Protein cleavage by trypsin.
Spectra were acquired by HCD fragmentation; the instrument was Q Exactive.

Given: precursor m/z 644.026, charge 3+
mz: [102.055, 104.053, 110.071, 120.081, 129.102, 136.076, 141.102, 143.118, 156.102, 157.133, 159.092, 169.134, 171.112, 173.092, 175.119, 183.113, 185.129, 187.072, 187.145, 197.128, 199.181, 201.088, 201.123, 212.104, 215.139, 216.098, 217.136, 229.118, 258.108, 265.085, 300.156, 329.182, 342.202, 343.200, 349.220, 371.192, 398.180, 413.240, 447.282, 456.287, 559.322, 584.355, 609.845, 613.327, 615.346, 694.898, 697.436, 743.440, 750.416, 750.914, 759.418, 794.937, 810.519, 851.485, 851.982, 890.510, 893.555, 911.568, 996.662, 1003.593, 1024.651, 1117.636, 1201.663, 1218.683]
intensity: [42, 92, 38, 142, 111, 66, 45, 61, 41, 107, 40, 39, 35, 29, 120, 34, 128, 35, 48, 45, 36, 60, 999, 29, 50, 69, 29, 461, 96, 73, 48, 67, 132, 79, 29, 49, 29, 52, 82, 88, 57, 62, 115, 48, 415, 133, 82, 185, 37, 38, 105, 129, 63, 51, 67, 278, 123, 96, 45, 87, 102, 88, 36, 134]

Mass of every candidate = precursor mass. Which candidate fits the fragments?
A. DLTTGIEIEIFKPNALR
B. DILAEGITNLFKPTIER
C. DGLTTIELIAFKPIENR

Select B (DILAEGITNLFKPTIER).

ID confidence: 0.99
Explained peaks:
* 175.119 = y1
* 615.346 = y5
* 743.440 = y6
* 890.510 = y7
* 1003.593 = y8
* 1117.636 = y9
* 559.322 = y9++
* 1218.683 = y10
* 609.845 = y10++
* 694.898 = y12++
* 759.418 = y13++
* 794.937 = y14++
* 851.485 = y15++
* 229.118 = b2
* 342.202 = b3
* 413.240 = b4
* 1201.663 = y10-NH3
* 750.416 = y13-H2O++
* 201.123 = a2
* 143.118 = internal-GI-CO
* 157.133 = internal-LA-CO
* 171.112 = internal-GI
* 173.092 = internal-AE-CO
* 185.129 = internal-LA
* 187.072 = internal-EG
* 187.145 = internal-IT-CO
* 197.128 = internal-IT-H2O
* 201.088 = internal-AE
* 215.139 = internal-IT
* 216.098 = internal-TN
* 258.108 = internal-AEG
* 300.156 = internal-EGI
* 329.182 = internal-ITN
* 371.192 = internal-LAEG
* 102.055 = imm E
* 120.081 = imm F
* 750.914 = y13-H2O++ isotope
* 851.982 = y15++ isotope